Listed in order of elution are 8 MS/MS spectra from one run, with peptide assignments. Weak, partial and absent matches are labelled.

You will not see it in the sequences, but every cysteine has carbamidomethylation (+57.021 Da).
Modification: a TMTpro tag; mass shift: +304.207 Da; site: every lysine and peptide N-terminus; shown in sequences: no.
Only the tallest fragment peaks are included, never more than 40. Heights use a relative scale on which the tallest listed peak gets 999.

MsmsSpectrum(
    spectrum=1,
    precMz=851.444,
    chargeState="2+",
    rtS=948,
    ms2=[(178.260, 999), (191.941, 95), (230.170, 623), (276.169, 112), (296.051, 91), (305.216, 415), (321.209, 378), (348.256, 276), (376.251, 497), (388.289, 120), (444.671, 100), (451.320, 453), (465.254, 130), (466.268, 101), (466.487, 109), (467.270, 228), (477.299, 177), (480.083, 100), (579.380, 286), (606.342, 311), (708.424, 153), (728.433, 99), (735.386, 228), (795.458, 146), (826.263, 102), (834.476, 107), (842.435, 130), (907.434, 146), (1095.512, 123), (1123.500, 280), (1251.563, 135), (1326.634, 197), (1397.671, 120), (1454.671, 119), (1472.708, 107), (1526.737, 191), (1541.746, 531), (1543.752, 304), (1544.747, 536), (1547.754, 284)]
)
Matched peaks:
- y1, 451.320
- y2, 579.380
- y3, 708.424
- y4, 795.458
- y9, 1326.634
- b1, 376.251
- b2, 477.299
- b3, 606.342
- b4, 735.386
- b6, 907.434
- b8, 1123.500
- b9, 1251.563
- a1, 348.256
- a8, 1095.512
- prec-H2O 2+, 842.435
- cleaved tag, 305.216
What it could be:
  ATEEDGSEQK - firm
Elemental formula: C58[13C]14H118N14[15N]4O28 | Intensity explained: 41% | Bond coverage: 8 of 9 | Order not shown by the fragments: D5-G6

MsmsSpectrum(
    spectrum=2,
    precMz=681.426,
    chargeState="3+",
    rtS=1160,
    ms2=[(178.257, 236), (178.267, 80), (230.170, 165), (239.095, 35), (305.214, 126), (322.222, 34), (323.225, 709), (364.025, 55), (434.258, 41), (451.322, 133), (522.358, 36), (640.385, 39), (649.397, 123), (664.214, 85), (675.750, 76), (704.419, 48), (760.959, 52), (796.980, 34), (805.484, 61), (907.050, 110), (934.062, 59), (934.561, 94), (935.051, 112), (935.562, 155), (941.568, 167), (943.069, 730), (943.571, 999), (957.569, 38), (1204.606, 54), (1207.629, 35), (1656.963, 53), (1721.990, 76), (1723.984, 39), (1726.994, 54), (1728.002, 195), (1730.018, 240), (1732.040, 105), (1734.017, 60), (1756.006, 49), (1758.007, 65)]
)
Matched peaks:
- y1, 451.322
- y2, 522.358
- b1, 434.258
- b5 2+, 640.385
- b6 2+, 704.419
- b7 2+, 760.959
- prec-NH3 3+, 675.750
- cleaved tag, 305.214
What it could be:
  EKRQEQIAK - good
Elemental formula: C71[13C]21H159N19[15N]6O25 | Intensity explained: 10% | Bond coverage: 5 of 8 | Order not shown by the fragments: K2-E5

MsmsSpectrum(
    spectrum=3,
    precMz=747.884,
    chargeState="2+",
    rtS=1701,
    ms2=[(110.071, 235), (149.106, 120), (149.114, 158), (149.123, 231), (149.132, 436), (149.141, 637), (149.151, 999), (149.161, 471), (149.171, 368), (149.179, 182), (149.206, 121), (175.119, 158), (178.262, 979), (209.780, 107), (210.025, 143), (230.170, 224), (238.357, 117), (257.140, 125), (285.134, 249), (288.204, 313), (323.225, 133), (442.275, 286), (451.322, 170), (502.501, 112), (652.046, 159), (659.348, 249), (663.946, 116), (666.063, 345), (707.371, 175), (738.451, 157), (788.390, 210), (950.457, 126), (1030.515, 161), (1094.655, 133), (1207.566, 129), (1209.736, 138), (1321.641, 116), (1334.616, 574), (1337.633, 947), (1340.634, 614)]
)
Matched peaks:
- y1, 175.119
- y2, 288.204
- y5, 659.348
- y6, 788.390
- y8, 1030.515
- b3, 707.371
- b5, 950.457
- b7, 1207.566
What it could be:
  CLEENQELR - good
Elemental formula: C55[13C]7H104N16[15N]2O22S | Intensity explained: 13% | Bond coverage: 6 of 8 | Order not shown by the fragments: L2-E3, Q6-E7

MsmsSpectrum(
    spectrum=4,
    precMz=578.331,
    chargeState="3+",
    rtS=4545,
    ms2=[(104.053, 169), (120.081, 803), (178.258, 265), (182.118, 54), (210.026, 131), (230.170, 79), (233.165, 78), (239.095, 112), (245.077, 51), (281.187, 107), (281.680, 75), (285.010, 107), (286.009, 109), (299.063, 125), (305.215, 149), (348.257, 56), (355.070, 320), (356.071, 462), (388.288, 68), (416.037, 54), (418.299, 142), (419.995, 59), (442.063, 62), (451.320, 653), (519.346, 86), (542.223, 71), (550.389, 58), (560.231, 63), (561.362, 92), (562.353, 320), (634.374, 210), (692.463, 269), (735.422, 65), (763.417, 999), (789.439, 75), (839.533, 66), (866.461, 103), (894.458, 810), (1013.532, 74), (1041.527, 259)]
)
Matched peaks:
- y1, 451.320
- y3, 692.463
- y4, 839.533
- b1, 418.299
- b2, 519.346
- b3, 634.374
- b4, 763.417
- b5, 894.458
- b6, 1041.527
- y2-NH3, 562.353
- y2-NH3 2+, 281.680
- a4, 735.422
- a5, 866.461
- a6, 1013.532
- DE internal, 245.077
- Imm-M, 104.053
- Imm-F, 120.081
- cleaved tag, 305.215
What it could be:
  LTDEMFLQK - firm
Elemental formula: C66[13C]14H131N13[15N]4O22S | Intensity explained: 67% | Bond coverage: 7 of 8 | Order not shown by the fragments: L7-Q8

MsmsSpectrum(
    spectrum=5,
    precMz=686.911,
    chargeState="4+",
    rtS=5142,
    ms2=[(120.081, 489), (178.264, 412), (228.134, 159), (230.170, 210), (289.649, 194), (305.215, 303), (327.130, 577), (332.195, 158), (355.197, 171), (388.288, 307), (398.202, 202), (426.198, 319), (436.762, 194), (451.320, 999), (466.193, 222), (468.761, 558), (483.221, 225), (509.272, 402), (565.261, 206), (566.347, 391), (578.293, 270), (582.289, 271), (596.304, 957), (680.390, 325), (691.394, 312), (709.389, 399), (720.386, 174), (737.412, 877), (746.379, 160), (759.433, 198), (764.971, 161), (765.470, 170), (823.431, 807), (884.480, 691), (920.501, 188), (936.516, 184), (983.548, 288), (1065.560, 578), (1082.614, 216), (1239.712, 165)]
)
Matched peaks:
- y1, 451.320
- b4, 691.394
- b6, 920.501
- b15-NH3 2+, 1082.614
- cleaved tag, 305.215
What it could be:
  SLGETQLALSSDLKELK - tentative

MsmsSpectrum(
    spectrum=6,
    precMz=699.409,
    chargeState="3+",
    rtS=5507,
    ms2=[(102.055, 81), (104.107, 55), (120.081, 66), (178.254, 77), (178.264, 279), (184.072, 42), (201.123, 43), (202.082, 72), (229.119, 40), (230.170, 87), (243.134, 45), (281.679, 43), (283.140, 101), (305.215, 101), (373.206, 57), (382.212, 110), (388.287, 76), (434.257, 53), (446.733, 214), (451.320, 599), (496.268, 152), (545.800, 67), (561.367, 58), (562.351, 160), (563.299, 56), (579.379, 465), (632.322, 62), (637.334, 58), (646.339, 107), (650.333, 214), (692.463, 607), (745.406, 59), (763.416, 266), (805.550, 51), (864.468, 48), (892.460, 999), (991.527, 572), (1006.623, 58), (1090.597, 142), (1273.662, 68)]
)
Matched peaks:
- y1, 451.320
- y2, 579.379
- y3, 692.463
- y4, 805.550
- y6, 1006.623
- b1, 434.257
- b2, 563.299
- b3, 650.333
- b4, 763.416
- b5, 892.460
- b6, 991.527
- b7, 1090.597
- y2-H2O, 561.367
- y2-NH3, 562.351
- y2-NH3 2+, 281.679
- b3-H2O, 632.322
- b4-H2O, 745.406
- b9-H2O, 1273.662
- a5, 864.468
- NS-H2O internal, 184.072
- SL internal, 201.123
- NS internal, 202.082
- EV internal, 229.119
- LE internal, 243.134
- Imm-E, 102.055
- cleaved tag, 305.215
What it could be:
  EESLEVVNSILQK - firm
Elemental formula: C80[13C]14H160N18[15N]4O30 | Intensity explained: 77% | Bond coverage: 11 of 12 | Order not shown by the fragments: N8-S9

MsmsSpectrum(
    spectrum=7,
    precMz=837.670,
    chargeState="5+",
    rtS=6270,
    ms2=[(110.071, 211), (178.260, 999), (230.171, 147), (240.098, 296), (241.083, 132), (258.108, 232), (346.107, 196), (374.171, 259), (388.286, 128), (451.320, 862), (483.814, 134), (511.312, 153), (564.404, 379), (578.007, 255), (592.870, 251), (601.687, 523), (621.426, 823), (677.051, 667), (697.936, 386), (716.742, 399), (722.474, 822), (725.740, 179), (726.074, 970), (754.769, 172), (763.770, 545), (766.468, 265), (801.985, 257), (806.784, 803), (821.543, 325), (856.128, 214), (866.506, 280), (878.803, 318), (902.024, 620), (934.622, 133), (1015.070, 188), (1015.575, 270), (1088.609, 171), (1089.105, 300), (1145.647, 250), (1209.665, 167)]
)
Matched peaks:
- y1, 451.320
- y2, 564.404
- y3, 621.426
- y4, 722.474
- y5, 821.543
- y6, 934.622
- b3 2+, 483.814
- b5 2+, 592.870
- b7 2+, 697.936
- b8 2+, 766.468
- b8 3+, 511.312
- b9 2+, 801.985
- b10 2+, 866.506
- b10 3+, 578.007
- b11 2+, 902.024
- b11 3+, 601.687
- b13 2+, 1015.070
- b13 3+, 677.051
- b14 2+, 1088.609
- b14 3+, 726.074
- b15 3+, 763.770
- b16 2+, 1209.665
- b16 3+, 806.784
- EQ-H2O internal, 240.098
- EQ internal, 258.108
- PEF internal, 374.171
- Imm-H, 110.071
- b13 2+ iso1, 1015.575
- b14 2+ iso1, 1089.105
What it could be:
  TKQFAPIHAEAPEFIEM[+15.9949]SVEQEILVTGIK - firm
Elemental formula: C172[13C]21H310N38[15N]6O55S | Intensity explained: 79% | Bond coverage: 17 of 28 | Order not shown by the fragments: T1-Q3, F4-A5, P6-I7, P12-E13, M17-I23

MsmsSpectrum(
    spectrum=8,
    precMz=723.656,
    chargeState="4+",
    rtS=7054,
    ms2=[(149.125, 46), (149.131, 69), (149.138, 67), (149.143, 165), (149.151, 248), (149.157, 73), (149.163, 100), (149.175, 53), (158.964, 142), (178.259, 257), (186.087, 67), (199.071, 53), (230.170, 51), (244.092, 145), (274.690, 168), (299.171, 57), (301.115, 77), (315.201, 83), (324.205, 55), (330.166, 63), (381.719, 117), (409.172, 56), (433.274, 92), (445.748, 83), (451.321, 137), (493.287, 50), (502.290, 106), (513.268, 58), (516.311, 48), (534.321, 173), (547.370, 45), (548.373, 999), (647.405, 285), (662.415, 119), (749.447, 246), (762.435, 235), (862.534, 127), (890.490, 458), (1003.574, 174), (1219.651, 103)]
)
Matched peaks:
- y1, 451.321
- y2, 548.373
- y2 2+, 274.690
- y3, 662.415
- y4, 749.447
- y5, 862.534
- b1, 433.274
- b2, 534.321
- b3, 647.405
- b4, 762.435
- b5, 890.490
- b6, 1003.574
- b8, 1219.651
- b2-H2O, 516.311
- GQ internal, 186.087
- DQ internal, 244.092
- IGQ internal, 299.171
- GQD internal, 301.115
- TLD internal, 330.166
What it could be:
  QTLDQLSEIGQDVGQLLSNPK - firm
Elemental formula: C113[13C]14H213N29[15N]4O42 | Intensity explained: 66% | Bond coverage: 12 of 20 | Order not shown by the fragments: S7-E8, I9-L16

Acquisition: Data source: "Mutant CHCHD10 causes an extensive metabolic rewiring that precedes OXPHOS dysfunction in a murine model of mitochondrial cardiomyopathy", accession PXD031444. The sample material stems from Mus musculus. Sample conditions: material: heart. Enzyme used for proteolysis: trypsin. These are HCD spectra acquired on Orbitrap Fusion Lumos.